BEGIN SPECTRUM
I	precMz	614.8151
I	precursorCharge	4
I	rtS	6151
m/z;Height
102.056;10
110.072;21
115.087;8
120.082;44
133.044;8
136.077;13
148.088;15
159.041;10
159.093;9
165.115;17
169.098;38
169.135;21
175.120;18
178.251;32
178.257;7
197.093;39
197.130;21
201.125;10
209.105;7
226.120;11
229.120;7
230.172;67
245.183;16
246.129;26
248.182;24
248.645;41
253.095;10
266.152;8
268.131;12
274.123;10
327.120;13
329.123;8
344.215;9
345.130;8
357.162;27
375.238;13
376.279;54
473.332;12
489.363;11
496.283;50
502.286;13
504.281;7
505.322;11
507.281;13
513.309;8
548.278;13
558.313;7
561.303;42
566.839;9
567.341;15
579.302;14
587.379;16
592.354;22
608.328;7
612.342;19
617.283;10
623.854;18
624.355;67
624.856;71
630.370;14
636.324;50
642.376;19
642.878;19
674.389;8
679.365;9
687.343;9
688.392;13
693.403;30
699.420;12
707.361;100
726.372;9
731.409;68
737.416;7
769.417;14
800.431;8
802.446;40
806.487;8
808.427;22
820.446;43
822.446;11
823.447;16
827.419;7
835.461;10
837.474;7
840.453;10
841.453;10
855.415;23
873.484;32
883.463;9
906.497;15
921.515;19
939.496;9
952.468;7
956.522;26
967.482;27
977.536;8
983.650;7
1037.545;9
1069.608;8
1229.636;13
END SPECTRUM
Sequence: [TMT6plex]-NYEAIM[Oxidation]PVC[Carbamidomethyl]IM[Oxidation]AAGLGELSR
Probability correct: 0.99
Formula: C102[13C]4H175N26[15N]O33S3; Theoretical neutral mass: 2455.2112 Da; Error: +8.2 ppm; Bonds covered: 14 of 19; Protein: 3-chloro-4-hydroxyphenylacetate reductive dehalogenase (cprA, P81594); Position in protein: 272-291; Protein's organism: Desulfitobacterium hafniense; Observed mass: 2455.231 Da; Order taken from the database: P7-M11, L18-S19
What each peak is: 102.056 imm E | 133.044 imm C(cam) | 136.077 imm Y | 175.120 y1 | 230.172 cleaved tag | 344.215 b1 | 357.162 internal PVC[Carbamidomethyl] | 375.238 y3 | 504.281 y4 | 507.281 b2 | 561.303 y5 | 608.328 a3 | 617.283 internal PVC[Carbamidomethyl]IM[Oxidation] | 636.324 b3 | 674.389 y6 | 679.365 a4 | 707.361 b4 | 731.409 y7 | 802.446 y8 | 820.446 b5 | 873.484 y9 | 956.522 y10-CH4SO | 967.482 b6 | 1069.608 y11-CH4SO | 1229.636 y12-CH4SO

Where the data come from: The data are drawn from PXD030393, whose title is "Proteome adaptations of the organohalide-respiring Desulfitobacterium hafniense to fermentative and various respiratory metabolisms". Material from Desulfitobacterium hafniense DCB-2 was analysed. Sample conditions: strain: DCB-2; material: cells; extract: OFF-Gel peptide fraction; fraction: 02. Peptides were produced with trypsin as the protease. Acquisition details: instrument Orbitrap Fusion Lumos, fragmentation HCD.